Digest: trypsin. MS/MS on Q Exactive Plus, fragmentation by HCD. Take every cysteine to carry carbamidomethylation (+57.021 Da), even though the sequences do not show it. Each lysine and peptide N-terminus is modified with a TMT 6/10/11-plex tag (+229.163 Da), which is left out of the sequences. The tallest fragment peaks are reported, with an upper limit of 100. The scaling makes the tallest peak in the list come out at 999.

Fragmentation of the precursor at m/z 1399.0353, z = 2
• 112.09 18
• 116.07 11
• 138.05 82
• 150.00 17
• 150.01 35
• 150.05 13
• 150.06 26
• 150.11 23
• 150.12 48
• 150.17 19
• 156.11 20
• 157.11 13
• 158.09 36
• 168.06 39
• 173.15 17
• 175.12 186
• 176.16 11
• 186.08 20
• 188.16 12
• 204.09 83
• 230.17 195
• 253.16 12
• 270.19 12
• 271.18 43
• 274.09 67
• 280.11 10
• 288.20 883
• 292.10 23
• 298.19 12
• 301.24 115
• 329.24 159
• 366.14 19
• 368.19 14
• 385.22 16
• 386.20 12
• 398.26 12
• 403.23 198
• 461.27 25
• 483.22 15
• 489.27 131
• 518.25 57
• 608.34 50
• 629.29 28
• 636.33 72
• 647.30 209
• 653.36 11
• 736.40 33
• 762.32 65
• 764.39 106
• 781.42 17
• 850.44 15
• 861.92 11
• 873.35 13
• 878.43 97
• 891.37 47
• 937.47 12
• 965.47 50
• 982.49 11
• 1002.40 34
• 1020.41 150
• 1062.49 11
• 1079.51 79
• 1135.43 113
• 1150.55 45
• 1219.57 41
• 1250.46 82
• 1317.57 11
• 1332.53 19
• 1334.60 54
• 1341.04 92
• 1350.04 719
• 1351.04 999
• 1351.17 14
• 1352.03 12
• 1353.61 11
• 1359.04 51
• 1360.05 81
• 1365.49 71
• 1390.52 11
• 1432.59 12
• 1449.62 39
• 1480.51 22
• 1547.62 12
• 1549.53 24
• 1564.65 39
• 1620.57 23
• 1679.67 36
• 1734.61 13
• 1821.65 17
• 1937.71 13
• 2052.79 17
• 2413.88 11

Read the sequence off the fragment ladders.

Given a precursor m/z of 1399.0353 and a charge of 2+, the neutral mass equals 2796.056 Da.

y ions: C-terminus first, starting mass water plus a proton (19.018):
y1 175.12: +156.10 = R
y2 288.20: +113.08 = L/I
y3 403.23: +115.03 = D
y4 518.25: +115.02 = D
y5 647.30: +129.05 = E
y6 762.32: +115.02 = D
y7 891.37: +129.05 = E
y8 1020.41: +129.04 = E
y9 1135.43: +115.02 = D
y10 1250.46: +115.03 = D
y11 1365.49: +115.03 = D
y12 1480.51: +115.02 = D
Interval from the last y ion to the full peptide (MH+): 1316.55 = a gap of unknown composition

The b series is read from the N-terminus and starts from a proton (1.007):
b1 329.24: +328.23 = V with the terminal +229.16
b2 489.27: +160.03 = C(+57.02)
b3 636.33: +147.06 = F
b4 764.39: +128.06 = Q
b5 878.43: +114.04 = N
b6 965.47: +87.04 = S
b7 1079.51: +114.04 = N
b8 1150.55: +71.04 = A

The complement of y 1480.51 lies 167.01 from b 1150.55: S(+79.97)

Assigned peptide VCFQNSNAS[Phospho]DDDDEEDEDDLR, theoretical mass 2796.054 Da. These steps cannot tell L from I.

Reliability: almost certain
Peak identities: imm. R-17 112.09 | y1-18 157.11 | y1-17 158.09 | y1 175.12 | cleaved tag 230.17 | y2-18 270.19 | y2-17 271.18 | y2 288.20 | a1 301.24 | b1 329.24 | y3-18 385.22 | y3-17 386.20 | y3 403.23 | a2 461.27 | b2 489.27 | y4 518.25 | a3 608.34 | y5-18 629.29 | b3 636.33 | y5 647.30 | a4 736.40 | y6 762.32 | b4 764.39 | a5 850.44 | y7-18 873.35 | b5 878.43 | y7 891.37 | a6 937.47 | b6 965.47 | y8-18 1002.40 | y8 1020.41 | b7-17 1062.49 | b7 1079.51 | y9 1135.43 | b8 1150.55 | b9-98 1219.57 | y10 1250.46 | b10-98 1334.60 | parent-98^2 1350.04 | y11 1365.49 | parent-17^2 1390.52 | b11-98 1449.62 | y12 1480.51 | y13-98 1549.53 | b12-98 1564.65 | y14-98 1620.57 | b13-98 1679.67 | y15-98 1734.61 | y16-98 1821.65 | b16-98 2052.79